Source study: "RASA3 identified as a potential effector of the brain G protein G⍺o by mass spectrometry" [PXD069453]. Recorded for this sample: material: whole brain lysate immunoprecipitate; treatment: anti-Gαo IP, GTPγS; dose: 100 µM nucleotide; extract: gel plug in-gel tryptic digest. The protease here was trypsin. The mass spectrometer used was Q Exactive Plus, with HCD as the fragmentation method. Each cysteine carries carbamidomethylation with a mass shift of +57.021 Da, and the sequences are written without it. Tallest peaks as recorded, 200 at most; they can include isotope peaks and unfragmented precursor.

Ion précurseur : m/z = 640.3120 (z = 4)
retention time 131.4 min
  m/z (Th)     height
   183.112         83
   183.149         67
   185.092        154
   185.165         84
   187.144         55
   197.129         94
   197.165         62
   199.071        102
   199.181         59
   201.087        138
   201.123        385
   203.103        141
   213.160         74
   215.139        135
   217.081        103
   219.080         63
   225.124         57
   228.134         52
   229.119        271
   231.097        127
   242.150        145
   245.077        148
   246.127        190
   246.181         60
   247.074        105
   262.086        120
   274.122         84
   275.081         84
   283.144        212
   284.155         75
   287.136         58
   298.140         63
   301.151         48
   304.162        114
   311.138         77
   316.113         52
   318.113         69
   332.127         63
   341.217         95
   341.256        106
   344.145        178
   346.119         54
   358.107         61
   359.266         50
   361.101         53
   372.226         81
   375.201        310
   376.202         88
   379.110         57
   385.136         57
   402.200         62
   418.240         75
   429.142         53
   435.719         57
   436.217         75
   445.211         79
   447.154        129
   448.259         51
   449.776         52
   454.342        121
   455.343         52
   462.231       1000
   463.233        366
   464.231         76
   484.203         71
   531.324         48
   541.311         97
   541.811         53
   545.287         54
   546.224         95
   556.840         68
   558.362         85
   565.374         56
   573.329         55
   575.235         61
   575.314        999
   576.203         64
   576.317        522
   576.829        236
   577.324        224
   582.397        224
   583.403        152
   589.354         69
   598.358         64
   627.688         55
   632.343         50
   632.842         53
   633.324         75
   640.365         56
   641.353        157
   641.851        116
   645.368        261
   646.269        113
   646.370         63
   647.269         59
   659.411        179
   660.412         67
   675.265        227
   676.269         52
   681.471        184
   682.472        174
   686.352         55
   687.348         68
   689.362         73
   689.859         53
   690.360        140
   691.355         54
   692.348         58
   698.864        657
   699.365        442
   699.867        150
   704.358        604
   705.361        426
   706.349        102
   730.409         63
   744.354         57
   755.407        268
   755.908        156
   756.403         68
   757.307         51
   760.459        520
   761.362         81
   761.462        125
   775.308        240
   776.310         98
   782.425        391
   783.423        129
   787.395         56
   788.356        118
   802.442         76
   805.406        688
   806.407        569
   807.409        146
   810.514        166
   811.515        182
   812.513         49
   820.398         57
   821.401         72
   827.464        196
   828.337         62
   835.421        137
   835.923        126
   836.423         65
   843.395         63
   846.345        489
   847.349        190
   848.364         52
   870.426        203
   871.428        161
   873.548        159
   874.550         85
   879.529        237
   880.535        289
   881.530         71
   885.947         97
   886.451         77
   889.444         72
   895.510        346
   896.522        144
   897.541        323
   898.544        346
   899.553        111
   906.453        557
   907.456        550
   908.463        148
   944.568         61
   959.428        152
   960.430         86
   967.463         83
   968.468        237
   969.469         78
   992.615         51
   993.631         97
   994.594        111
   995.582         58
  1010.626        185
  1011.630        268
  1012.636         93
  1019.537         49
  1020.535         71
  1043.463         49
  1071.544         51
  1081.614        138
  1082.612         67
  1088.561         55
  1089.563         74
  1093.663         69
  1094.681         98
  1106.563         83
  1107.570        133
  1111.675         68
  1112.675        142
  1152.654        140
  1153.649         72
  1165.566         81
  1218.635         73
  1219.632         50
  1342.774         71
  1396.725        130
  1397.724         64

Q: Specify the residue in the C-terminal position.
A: Arginine (R)

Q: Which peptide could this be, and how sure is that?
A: VEDMAELTCLN(deam)EASVLHNLKDR 0.95

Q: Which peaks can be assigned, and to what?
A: 201.12 -> a2, 229.12 -> b2, 316.11 -> internal-N(deam)EA, 318.11 -> internal-DMA, 332.13 -> internal-MAE, 344.15 -> b3, 418.24 -> y3, 445.21 -> internal-MAEL, 447.15 -> internal-EDMA, 448.26 -> y7²⁺, 531.32 -> y4, 541.31 -> y9²⁺, 541.81 -> y9²⁺+i, 546.22 -> b5, 576.83 -> y10²⁺, 632.34 -> y11-H2O²⁺, 632.84 -> y11-NH3²⁺, 645.37 -> y5, 646.37 -> y5+i, 647.27 -> a6, 675.27 -> b6, 676.27 -> b6+i, 690.36 -> y12-NH3²⁺, 698.86 -> y12²⁺, 699.37 -> y12²⁺+i, 699.87 -> y12²⁺+2i, 755.41 -> y13²⁺, 755.91 -> y13²⁺+i, 756.40 -> y13²⁺+2i, 782.43 -> y6, 783.42 -> y6+i, 788.36 -> b7, 820.40 -> y21³⁺, 835.42 -> y14²⁺, 835.92 -> y14²⁺+i, 836.42 -> y14²⁺+2i, 885.95 -> y15²⁺, 886.45 -> y15²⁺+i, 895.51 -> y7, 994.59 -> y8, 1081.61 -> y9, 1082.61 -> y9+i, 1152.65 -> y10, 1153.65 -> y10+i, 1165.57 -> y20²⁺, 1396.73 -> y12, 1397.72 -> y12+i

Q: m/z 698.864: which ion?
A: m/z 698.864 corresponds to y12²⁺, i.e. the last 12 residues (NEASVLHNLKDR), charge 2+.

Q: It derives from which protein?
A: Myosin-10 (Myh10, Q61879), residues 87 to 108.

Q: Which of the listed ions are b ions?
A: b2, b3, b5, b6 and b7.